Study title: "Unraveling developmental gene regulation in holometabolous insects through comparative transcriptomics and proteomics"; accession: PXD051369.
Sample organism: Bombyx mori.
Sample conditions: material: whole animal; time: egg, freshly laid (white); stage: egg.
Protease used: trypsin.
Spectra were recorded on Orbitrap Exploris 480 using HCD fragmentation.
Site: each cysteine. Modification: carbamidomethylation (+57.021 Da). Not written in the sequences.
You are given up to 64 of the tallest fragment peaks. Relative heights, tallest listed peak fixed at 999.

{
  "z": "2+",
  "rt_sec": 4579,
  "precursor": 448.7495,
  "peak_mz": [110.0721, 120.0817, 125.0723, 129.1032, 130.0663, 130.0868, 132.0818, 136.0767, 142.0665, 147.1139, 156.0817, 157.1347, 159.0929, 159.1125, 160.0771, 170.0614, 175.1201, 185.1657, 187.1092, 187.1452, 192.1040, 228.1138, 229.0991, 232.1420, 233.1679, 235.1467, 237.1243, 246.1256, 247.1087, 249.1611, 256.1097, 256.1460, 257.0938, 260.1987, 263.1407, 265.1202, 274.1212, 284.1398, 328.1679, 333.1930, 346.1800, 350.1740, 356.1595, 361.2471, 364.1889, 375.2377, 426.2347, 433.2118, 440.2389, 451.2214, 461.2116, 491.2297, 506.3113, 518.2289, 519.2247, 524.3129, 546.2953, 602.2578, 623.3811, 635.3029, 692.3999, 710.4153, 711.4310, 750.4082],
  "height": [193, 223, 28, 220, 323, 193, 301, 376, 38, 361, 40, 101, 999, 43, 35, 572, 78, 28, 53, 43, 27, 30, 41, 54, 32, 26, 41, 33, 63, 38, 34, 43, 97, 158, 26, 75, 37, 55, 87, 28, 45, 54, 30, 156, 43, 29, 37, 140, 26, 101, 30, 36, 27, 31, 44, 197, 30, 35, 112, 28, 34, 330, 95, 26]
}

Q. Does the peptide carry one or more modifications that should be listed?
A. No, none to report.

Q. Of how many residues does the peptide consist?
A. Its length is 7 residues.

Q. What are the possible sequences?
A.
* WSVYTIK (confidence 0.99)

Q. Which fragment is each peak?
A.
m/z 159.0929: W immonium
m/z 136.0767: Y immonium
m/z 147.1139: y1+
m/z 710.4153: y6+
m/z 129.1032: y1-H2O+
m/z 524.3129: y4+
m/z 130.0868: y1-NH3+
m/z 260.1987: y2+
m/z 361.2471: y3+
m/z 623.3811: y5+
m/z 451.2214: internal-SVYT
m/z 265.1202: internal-YT
m/z 247.1087: internal-YT-H2O
m/z 350.1740: internal-SVY
m/z 187.1092: internal-SV
m/z 346.1800: internal-VYT-H2O
m/z 364.1889: internal-VYT
m/z 159.1125: internal-SV-CO
m/z 237.1243: internal-YT-CO
m/z 274.1212: b2+
m/z 256.1097: b2-H2O+
m/z 692.3999: y6-H2O+
m/z 246.1256: a2+
m/z 263.1407: internal-VY
m/z 440.2389: p-NH3++
m/z 235.1467: internal-VY-CO

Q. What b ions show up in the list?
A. b2.

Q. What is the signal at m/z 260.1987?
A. The ion at m/z 260.1987 is y2+, corresponding to the last 2 residues (IK), charge 1+.

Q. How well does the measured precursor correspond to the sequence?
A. Using the theoretical m/z of 448.7475, one obtains an error of +4.6 ppm.